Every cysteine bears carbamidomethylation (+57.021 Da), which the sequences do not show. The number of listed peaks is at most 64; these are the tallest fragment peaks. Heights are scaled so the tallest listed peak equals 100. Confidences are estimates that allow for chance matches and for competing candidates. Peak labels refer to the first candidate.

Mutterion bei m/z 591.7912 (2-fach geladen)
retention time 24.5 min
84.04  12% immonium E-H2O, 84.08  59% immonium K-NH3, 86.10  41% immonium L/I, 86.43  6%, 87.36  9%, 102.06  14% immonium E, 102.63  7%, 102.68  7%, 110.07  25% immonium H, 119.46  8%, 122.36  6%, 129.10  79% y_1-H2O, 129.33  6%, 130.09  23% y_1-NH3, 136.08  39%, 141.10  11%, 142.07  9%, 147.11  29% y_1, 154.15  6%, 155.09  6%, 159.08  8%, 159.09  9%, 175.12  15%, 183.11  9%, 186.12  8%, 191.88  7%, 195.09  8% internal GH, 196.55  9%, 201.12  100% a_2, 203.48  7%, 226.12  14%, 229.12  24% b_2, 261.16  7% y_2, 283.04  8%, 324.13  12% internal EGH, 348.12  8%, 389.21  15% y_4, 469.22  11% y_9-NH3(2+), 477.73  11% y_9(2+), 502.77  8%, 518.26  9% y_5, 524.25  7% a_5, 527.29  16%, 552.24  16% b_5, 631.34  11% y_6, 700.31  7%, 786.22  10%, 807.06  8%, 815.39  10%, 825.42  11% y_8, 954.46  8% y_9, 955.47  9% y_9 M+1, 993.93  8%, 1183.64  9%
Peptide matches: {"DIEGHIEGANK": "almost certain"}
Elemental formula: C49H79N15O19; Precursor error: +0.2 ppm; Cleavages seen: 7 of 10; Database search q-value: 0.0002; From protein: Myosin heavy chain 10 (MYH10, A0A671UJA6); Taxon: Sparus aurata

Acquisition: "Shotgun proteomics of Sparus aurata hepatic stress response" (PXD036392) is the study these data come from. The sample analysed here came from Sparus aurata. Protein cleavage by trypsin. Instrument for these spectra: Q Exactive.